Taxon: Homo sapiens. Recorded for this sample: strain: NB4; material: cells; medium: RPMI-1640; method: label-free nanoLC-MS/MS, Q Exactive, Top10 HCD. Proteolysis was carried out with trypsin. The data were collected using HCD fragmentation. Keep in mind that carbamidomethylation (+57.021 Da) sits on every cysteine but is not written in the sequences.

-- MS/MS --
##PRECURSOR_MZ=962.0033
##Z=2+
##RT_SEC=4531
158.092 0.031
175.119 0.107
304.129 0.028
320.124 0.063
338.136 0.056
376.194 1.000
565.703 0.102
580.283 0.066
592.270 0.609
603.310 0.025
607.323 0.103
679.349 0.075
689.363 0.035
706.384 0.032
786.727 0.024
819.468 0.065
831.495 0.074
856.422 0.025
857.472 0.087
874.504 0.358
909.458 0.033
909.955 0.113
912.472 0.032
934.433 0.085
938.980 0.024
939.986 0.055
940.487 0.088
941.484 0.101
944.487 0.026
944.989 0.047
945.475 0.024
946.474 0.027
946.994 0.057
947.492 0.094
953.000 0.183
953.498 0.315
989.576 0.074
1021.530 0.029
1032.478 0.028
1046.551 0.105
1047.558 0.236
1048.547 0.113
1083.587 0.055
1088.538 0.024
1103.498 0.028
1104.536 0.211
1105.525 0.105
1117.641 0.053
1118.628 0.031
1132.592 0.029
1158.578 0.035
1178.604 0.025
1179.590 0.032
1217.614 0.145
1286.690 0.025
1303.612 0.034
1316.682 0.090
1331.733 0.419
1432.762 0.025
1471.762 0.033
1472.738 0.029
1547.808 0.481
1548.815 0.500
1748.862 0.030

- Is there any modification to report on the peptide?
  No modifications to list.

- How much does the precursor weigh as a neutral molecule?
  The m/z less the proton mass (1.00728), all multiplied by 2, is 1921.992 Da.

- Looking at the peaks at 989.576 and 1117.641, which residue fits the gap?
  The two peaks differ by 128.065; this matches glutamine (Q), residue mass 128.059.

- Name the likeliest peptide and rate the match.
  SSYIRVLGIQVDTDGSGR
Confidence: 0.99
Lower-ranked matches: -

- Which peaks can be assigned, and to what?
  158.092 is y1-NH3; 175.119 is y1; 320.124 is b3-H2O; 338.136 is b3; 376.194 is y4; 592.270 is y6; 607.323 is b5; 689.363 is b6-NH3; 706.384 is b6; 819.468 is b7; 934.433 is y9; 953.000 is precursor-H2O++; 953.498 is precursor-NH3++; 989.576 is b9; 1104.536 is y11; 1117.641 is b10; 1217.614 is y12; 1316.682 is y13; 1331.733 is b12; 1432.762 is b13; 1547.808 is b14; 1548.815 is b14 iso1; 1748.862 is b17

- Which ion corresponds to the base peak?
  Ion: y4. m/z: 376.194. Corresponds to the last 4 residues (GSGR), charge 1+.